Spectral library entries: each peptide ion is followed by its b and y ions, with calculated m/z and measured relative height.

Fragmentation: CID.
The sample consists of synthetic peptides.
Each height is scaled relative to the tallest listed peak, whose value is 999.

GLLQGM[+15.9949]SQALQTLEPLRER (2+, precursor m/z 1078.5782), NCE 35
304.162[7] y2; 412.255[8] b4; 460.263[20] y3; 469.277[4] b5; 571.320[10] y9++
573.347[27] y4; 616.312[19] b6; 663.380[67] y11++; 670.399[999] y5; 703.344[42] b7
727.410[149] y12++; 770.926[218] y13++; 799.442[128] y6; 831.403[15] b8; 844.443[63] y14++
872.954[97] y15++; 902.440[59] b9; 912.526[126] y7; 936.983[51] y16++; 991.522[61] b18++
993.525[92] y17++; 1013.574[196] y8; 1015.524[361] b10; 1141.632[91] y9; 1143.583[105] b11
1244.630[38] b12; 1254.716[84] y10; 1325.754[68] y11; 1357.714[44] b13; 1453.812[44] y12
1486.757[252] b14; 1540.844[40] y13; 1583.810[16] b15; 1687.880[4] y14; 1696.894[48] b16
1852.995[36] b17; 1982.038[234] b18

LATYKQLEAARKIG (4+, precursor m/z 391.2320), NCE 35
158.445[80] y4+++; 159.113[19] y3++; 182.124[3] y5+++; 185.128[999] b2; 189.123[41] y2
237.163[88] y4++; 286.176[119] b3; 286.512[119] y8+++; 289.171[90] b5++; 308.200[13] y6++
317.218[47] y3; 329.198[392] y9+++; 353.200[65] b6++; 371.896[228] y10+++; 372.722[232] y7++
409.742[30] b7++; 415.903[19] b11+++; 426.251[480] y11+++; 449.239[96] b4; 458.602[8] b12+++
473.319[164] y4; 493.293[447] y9++; 496.296[40] b13+++; 509.782[30] b9++; 544.357[38] y5
545.301[22] b10++; 557.341[439] y10++; 577.334[84] b5; 615.394[81] y6; 623.351[6] b11++
638.872[99] y11++; 687.399[16] b12++; 689.396[9] y12++; 705.393[23] b6; 744.436[25] y7
818.477[8] b7; 857.520[3] y8; 947.520[1] b8; 985.579[1] y9

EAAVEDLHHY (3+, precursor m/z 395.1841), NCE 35
160.074[1] y2++; 182.081[11] y1; 201.087[2] b2; 228.603[2] y3++; 319.140[4] y2
371.193[1] b4; 407.180[999] y6++; 456.714[377] y7++; 492.233[372] y8++; 500.235[10] b5
501.736[4] b9++; 527.751[3] y9++; 569.283[3] y4; 615.262[3] b6; 684.310[2] y5
728.346[1] b7; 813.353[2] y6; 912.421[1] y7

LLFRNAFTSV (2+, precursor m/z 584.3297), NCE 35
205.118[338] y2; 227.175[112] b2; 306.166[285] y3; 358.216[10] b6++; 374.244[22] b3
431.750[24] b7++; 453.234[305] y4; 471.246[111] y8++; 482.274[203] b8++; 524.271[31] y5
525.790[650] b9++; 527.788[67] y9++; 530.345[108] b4; 638.314[56] y6; 644.388[59] b5
715.425[447] b6; 794.416[63] y7; 862.493[999] b7; 941.484[344] y8; 963.541[949] b8
1050.573[85] b9; 1054.568[7] y9

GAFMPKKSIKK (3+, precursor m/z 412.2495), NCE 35
129.066[88] b2; 138.108[1] y2++; 147.113[19] y1; 194.650[3] y3++; 238.166[24] y4++
275.208[9] y2; 276.134[46] b3; 302.213[12] y5++; 316.665[14] b6++; 366.261[21] y6++
380.712[5] b7++; 388.292[15] y3; 407.175[4] b4; 414.787[32] y7++; 424.228[7] b8++
475.324[35] y4; 480.307[111] y8++; 480.770[97] b9++; 504.228[10] b5; 544.818[331] b10++
553.841[999] y9++; 589.360[30] y10++; 603.419[12] y5; 632.323[9] b6; 731.514[3] y6
760.417[11] b7; 828.567[12] y7; 847.449[1] b8; 959.607[1] y8; 960.534[7] b9

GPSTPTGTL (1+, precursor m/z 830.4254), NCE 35
233.150[1] y2; 242.114[2] b3; 290.171[8] y3; 343.161[10] b4; 391.219[8] y4
440.214[12] b5; 488.271[999] y5; 541.262[29] b6; 589.319[135] y6; 598.283[46] b7
676.351[14] y7; 699.331[357] b8; 773.404[13] y8

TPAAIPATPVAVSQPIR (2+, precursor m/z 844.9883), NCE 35
270.145[22] b3; 288.203[1] y2; 341.182[92] b4; 385.256[13] y3; 435.264[1] y8++
454.266[249] b5; 483.790[3] y9++; 513.314[4] y4; 534.314[3] y10++; 551.319[4] b6
600.346[27] y5; 618.359[57] y12++; 622.356[11] b7; 674.901[37] y13++; 699.415[10] y6
710.420[2] y14++; 723.404[40] b8; 745.938[3] y15++; 770.452[13] y7; 794.464[6] y16++
820.456[2] b9; 869.520[2] y8; 919.525[4] b10; 966.573[137] y9; 990.562[3] b11
1067.621[36] y10; 1089.630[14] b12; 1138.658[21] y11; 1176.662[3] b13; 1235.711[999] y12
1304.721[9] b14; 1348.795[42] y13; 1401.774[1] b15; 1419.832[9] y14; 1490.869[4] y15
1514.858[3] b16

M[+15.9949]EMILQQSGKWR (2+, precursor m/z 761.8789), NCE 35
277.085[84] b2; 361.198[213] y2; 381.206[9] y6++; 408.126[300] b3; 445.236[36] y7++
489.293[83] y3; 501.778[81] y8++; 521.210[173] b4; 546.315[254] y4; 558.320[246] y9++
581.783[29] b10++; 623.840[245] y10++; 633.347[999] y5; 634.294[446] b5; 761.405[2] y6
762.352[4] b6; 889.464[833] y7; 890.411[388] b7; 977.443[58] b8; 1002.548[787] y8
1034.464[40] b9; 1115.632[272] y9; 1162.559[58] b10; 1246.672[80] y10; 1348.639[130] b11
1375.715[45] y11

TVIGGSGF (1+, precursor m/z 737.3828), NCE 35
223.108[16] y2; 310.140[28] y3; 314.207[16] b3; 367.161[33] y4; 371.229[46] b4
424.183[301] y5; 428.250[53] b5; 515.282[169] b6; 537.267[999] y6; 572.304[227] b7
636.335[5] y7

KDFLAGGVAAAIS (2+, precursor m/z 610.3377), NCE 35
219.134[54] y2; 244.129[11] b2; 290.171[15] y3; 345.184[4] b7++; 361.208[15] y4
391.198[18] b3; 394.719[2] b8++; 430.237[3] b9++; 432.245[43] y5; 465.756[51] b10++
501.274[343] b11++; 504.282[97] b4; 531.314[35] y6; 557.816[999] b12++; 575.319[140] b5
588.335[58] y7; 632.340[26] b6; 645.357[36] y8; 689.362[31] b7; 716.394[47] y9
788.430[86] b8; 829.478[22] y10; 859.467[51] b9; 930.504[83] b10; 976.546[12] y11
1001.541[439] b11; 1091.573[15] y12; 1114.625[9] b12

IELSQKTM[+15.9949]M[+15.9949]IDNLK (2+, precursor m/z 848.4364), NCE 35
243.134[29] b2; 260.197[50] y2; 356.218[90] b3; 374.240[325] y3; 443.250[52] b4
474.247[53] b8++; 489.267[286] y4; 499.238[14] y8++; 563.286[77] y9++; 571.309[187] b5
602.351[148] y5; 604.307[96] b10++; 627.315[88] y10++; 670.831[230] y11++; 699.404[100] b6
718.842[195] b12++; 727.373[999] y12++; 749.386[77] y6; 775.384[518] b13++; 791.894[106] y13++
800.451[168] b7; 896.422[100] y7; 947.487[78] b8; 997.469[401] y8; 1094.522[85] b9
1125.564[216] y9; 1207.606[197] b10; 1253.623[77] y10; 1322.633[352] b11; 1340.655[162] y11
1436.676[89] b12; 1453.739[48] y12; 1549.760[84] b13